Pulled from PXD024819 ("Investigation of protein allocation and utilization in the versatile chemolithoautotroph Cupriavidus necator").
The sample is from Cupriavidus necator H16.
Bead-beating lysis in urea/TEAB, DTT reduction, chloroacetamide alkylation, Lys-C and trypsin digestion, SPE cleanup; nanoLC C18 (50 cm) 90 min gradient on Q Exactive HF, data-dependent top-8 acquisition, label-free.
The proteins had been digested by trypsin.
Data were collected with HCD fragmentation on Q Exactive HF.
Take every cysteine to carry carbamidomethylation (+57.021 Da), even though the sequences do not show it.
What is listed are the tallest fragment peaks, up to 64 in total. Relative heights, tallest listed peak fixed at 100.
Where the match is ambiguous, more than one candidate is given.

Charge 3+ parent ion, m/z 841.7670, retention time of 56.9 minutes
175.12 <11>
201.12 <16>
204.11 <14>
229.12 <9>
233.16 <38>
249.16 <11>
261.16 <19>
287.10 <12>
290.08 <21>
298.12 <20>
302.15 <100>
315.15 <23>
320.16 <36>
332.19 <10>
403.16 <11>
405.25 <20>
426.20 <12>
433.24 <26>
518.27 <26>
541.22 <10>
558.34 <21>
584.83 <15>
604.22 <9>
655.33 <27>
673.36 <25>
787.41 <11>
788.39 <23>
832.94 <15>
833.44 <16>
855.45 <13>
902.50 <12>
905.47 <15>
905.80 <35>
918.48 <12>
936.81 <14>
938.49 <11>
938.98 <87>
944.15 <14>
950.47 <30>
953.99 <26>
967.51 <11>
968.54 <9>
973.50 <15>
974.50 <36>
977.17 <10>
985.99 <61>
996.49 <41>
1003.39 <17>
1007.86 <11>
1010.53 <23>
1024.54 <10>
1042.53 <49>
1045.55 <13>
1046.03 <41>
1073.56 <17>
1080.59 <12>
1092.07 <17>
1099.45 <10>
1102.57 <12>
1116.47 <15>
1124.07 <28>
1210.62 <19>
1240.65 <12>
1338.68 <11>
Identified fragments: 175.12 (y1+), 558.34 (y5+), 673.36 (y6+), 788.39 (y7+), 974.50 (y9+), 1073.56 (y10+), 1210.62 (y11+), 1338.68 (y12+), 832.94 (y15++), 938.98 (y17++), 996.49 (y18++), 1046.03 (y19++), 1102.57 (y20++), 320.16 (b3+), 433.24 (b4+), 302.15 (b3-H2O+), 405.25 (a4+), 426.20 (int PDNV), 833.44 (y15++ isotope)
Shortlist:
- ATFIVDPDNVIQHVSVN(deam)N(deam)LNVGR	0.95
Mods: deamidation on N17 and deamidation on N18
Formula: C110H175N31O37
Calculated mass: 2522.2765 Da
Mass error: +1.1 ppm
Bonds covered: 13 of 22
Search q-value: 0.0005
Observed mass: 2522.279 Da